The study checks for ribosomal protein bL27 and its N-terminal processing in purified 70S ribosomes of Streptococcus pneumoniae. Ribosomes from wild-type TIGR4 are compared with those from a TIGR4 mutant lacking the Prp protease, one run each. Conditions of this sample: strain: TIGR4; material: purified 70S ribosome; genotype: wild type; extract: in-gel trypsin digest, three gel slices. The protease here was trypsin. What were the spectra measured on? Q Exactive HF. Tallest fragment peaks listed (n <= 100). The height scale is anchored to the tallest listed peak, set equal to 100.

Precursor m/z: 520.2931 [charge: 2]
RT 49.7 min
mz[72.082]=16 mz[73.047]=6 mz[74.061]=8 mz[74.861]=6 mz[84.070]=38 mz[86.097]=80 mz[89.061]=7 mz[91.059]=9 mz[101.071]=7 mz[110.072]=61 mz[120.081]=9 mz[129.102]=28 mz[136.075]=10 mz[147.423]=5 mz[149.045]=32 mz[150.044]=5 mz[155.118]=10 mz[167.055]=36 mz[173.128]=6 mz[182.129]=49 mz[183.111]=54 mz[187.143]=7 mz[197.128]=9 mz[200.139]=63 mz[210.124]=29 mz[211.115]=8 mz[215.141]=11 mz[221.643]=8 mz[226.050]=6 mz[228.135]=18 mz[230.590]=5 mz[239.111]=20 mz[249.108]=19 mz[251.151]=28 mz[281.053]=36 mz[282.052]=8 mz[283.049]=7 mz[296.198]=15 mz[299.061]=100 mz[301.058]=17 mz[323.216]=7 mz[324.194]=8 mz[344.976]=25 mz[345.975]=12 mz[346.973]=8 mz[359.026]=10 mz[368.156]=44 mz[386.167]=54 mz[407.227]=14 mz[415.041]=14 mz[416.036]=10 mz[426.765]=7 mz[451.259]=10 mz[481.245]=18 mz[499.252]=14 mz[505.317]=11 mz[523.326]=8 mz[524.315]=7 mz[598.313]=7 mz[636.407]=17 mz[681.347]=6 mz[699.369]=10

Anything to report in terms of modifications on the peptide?
No reportable modification.

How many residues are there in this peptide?
The peptide has 9 residues.

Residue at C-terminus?
Glutamate, written E.

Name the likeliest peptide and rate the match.
QVLTVIHTE
Confidence: 99%

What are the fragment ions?
72.082 Imm-V; 74.061 Imm-T; 86.097 Imm-L/I; 101.071 a1; 110.072 Imm-H; 187.143 internal LT-28; 197.128 internal LT-18; 200.139 a2; 210.124 b2-18; 215.141 internal LT; 228.135 b2; 249.108 y2; 251.151 internal IH; 324.194 b3-17; 368.156 y3-18; 386.167 y3; 481.245 y4-18; 499.252 y4; 523.326 b5-18; 524.315 b5-17; 598.313 y5; 636.407 b6-18; 699.369 y6

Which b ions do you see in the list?
b2.

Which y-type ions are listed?
y2, y3, y4, y5 and y6.